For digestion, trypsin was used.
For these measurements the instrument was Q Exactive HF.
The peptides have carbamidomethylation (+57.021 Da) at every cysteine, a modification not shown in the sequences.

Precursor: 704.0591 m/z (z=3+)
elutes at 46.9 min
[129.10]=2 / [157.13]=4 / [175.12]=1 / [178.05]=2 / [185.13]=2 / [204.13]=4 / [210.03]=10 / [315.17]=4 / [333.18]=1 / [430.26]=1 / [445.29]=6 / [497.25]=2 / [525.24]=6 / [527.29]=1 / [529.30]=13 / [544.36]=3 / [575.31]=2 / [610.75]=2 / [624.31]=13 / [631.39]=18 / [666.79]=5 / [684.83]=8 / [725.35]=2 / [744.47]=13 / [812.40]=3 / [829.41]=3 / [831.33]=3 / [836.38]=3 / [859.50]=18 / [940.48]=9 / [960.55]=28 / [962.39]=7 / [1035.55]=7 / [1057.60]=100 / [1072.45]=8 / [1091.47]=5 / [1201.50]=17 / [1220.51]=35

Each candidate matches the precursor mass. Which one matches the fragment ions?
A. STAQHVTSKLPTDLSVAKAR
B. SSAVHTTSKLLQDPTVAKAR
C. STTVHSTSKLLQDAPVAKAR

A: STAQHVTSKLPTDLSVAKAR. b and y ions matched: 15 for A, 3 for B and 3 for C.

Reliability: very strong, 99%
Marked peaks: 175.12 y1; 445.29 y4; 544.36 y5; 631.39 y6; 744.47 y7; 859.50 y8; 960.55 y9; 1057.60 y10; 529.30 y10(2+); 525.24 b5; 624.31 b6; 725.35 b7; 812.40 b8; 940.48 b9; 527.29 b10(2+); 1035.55 b10-H2O; 497.25 a5; 430.26 int TSKL